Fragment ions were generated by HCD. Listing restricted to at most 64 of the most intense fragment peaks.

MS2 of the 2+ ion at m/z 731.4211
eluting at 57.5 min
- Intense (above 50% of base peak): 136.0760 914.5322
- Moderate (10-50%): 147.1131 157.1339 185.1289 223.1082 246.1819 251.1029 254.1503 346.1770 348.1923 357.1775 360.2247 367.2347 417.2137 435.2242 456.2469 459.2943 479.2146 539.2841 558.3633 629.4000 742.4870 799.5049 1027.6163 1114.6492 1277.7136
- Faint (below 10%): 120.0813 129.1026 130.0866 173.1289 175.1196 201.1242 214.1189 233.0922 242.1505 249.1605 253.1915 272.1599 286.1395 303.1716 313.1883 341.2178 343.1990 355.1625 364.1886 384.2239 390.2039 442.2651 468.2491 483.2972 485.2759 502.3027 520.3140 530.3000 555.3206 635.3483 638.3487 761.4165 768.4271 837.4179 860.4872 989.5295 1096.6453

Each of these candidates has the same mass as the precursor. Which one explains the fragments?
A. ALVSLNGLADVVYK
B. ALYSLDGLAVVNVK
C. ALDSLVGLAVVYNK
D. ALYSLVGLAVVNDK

B. How many b and y ions does each candidate match? 3 for A, 15 for B, 3 for C and 8 for D.

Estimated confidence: 0.99
Fragment assignments: 129.10 y1-H2O; 130.09 y1-NH3; 136.08 Y immonium; 147.11 y1; 157.13 a2; 173.13 int(SL-CO); 185.13 b2; 201.12 int(SL); 214.12 int(VN); 223.11 int(YS-CO); 233.09 int(YS-H2O); 242.15 int(GLA); 246.18 y2; 251.10 int(YS); 286.14 int(LDG); 313.19 int(VVN); 341.22 int(GLAV); 343.20 y3-NH3; 346.18 int(LYS-H2O); 348.19 b3; 357.18 int(DGLA); 360.22 y3; 364.19 int(LYS); 384.22 int(AVVN); 417.21 b4-H2O; 435.22 b4; 442.27 y4-NH3; 459.29 y4; 479.21 int(YSLD); 530.30 b5-H2O; 558.36 y5; 629.40 y6; 742.49 y7; 799.50 y8; 914.53 y9; 1027.62 y10; 1096.65 y11-H2O; 1114.65 y11; 1277.71 y12